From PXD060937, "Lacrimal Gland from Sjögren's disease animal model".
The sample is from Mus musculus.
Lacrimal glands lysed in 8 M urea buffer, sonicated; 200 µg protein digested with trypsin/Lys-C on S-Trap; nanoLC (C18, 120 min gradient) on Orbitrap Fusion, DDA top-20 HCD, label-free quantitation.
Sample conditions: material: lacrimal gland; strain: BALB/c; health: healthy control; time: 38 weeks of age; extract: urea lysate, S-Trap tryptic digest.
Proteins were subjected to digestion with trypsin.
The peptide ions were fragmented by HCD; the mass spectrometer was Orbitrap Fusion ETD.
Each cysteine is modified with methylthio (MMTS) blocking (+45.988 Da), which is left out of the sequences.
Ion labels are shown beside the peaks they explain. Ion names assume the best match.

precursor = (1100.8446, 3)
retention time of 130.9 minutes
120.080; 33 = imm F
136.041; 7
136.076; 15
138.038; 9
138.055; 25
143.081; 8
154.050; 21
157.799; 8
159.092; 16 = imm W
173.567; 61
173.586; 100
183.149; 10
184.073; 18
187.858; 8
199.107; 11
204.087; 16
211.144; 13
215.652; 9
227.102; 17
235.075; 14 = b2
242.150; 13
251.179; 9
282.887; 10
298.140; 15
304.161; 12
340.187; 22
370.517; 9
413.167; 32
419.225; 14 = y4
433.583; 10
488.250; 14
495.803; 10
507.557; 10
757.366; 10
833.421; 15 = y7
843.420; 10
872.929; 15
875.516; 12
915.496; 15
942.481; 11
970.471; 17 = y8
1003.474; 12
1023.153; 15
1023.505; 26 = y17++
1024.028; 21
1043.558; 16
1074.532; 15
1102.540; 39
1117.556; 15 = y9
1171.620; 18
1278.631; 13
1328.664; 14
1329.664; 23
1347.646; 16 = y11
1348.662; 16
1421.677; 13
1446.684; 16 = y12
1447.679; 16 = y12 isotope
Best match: SM[+15.9949]PEADFSSWTPLEFLVETFHDWITGNK
P(correct): 0.90
Alternative assignments: nothing close
Modified residues: oxidation on M2
Molecular formula: C152H214N34O47S
Calculated mass: 3299.5121 Da
Error: -0.0 ppm
Explained intensity: 20%
Cleavages seen: 8 of 27
Source protein: Dihydropteridine reductase (Qdpr, Q8BVI4)
Observed mass: 3299.512 Da